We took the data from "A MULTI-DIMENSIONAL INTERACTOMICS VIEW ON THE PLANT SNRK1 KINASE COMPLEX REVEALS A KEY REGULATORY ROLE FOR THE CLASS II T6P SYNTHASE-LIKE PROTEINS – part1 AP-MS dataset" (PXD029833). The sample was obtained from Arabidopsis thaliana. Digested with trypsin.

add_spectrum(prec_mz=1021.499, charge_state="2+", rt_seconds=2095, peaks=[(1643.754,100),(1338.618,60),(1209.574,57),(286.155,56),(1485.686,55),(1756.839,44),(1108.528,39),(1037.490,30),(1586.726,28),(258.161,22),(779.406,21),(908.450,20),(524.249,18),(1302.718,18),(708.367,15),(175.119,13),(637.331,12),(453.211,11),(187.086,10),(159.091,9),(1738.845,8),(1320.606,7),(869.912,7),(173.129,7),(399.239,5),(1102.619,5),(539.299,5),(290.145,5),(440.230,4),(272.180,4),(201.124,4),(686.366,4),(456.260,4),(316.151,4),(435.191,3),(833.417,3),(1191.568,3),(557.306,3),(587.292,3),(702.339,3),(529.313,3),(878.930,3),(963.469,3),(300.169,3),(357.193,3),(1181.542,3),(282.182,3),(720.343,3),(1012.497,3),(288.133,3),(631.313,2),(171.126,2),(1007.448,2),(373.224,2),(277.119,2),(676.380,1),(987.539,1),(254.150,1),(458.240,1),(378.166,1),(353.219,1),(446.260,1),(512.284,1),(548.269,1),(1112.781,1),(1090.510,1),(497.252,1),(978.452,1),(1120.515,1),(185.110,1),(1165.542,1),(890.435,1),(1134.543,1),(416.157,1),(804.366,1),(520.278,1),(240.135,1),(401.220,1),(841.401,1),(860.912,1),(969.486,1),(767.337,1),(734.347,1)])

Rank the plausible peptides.
VWLGTFETAEEAALAYDR
Est. probability: 99%

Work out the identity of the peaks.
175.119 [y1 +R] | 290.145 [y2 +D] | 453.211 [y3 +Y] | 524.249 [y4 +A] | 637.331 [y5 +L] | 708.367 [y6 +A] | 779.406 [y7 +A] | 908.450 [y8 +E] | 1037.490 [y9 +E] | 1108.528 [y10 +A] | 1209.574 [y11 +T] | 1338.618 [y12 +E] | 1485.686 [y13 +F] | 1586.726 [y14 +T] | 1643.754 [y15 +G] | 1756.839 [y16 +L] | 878.930 [y16(2+)] | 286.155 [b2 +VW] | 399.239 [b3 +L] | 456.260 [b4 +G] | 557.306 [b5 +T] | 833.417 [b7 +FE] | 1134.543 [b10 +TAE] | 890.435 [y8-18] | 1090.510 [y10-18] | 1191.568 [y11-18] | 1320.606 [y12-18] | 734.347 [y13-18(2+)] | 869.912 [y16-18(2+)] | 539.299 [b5-18] | 686.366 [b6-18] | 258.161 [a2] | 529.313 [a5] | 1012.497 [prec-18(2+)] | 277.119 [int(FE)] | 300.169 [int(WL)] | 357.193 [int(WLG)] | 378.166 [int(TFE)] | 458.240 [int(WLGT)] | 159.091 [Imm-W]

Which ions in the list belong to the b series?
b2, b3, b4, b5, b7 and b10.

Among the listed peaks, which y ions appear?
y1, y2, y3, y4, y5, y6, y7, y8, y9, y10, y11, y12, y13, y14, y15 and y16.

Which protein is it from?
Ethylene-responsive transcription factor ERF113 (ERF113, Q9LYU3), residues 63 to 80; it is shared, with other genes numbering 2.

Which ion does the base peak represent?
m/z 1643.754 is y15: the last 15 residues (GTFETAEEAALAYDR), charge 1+.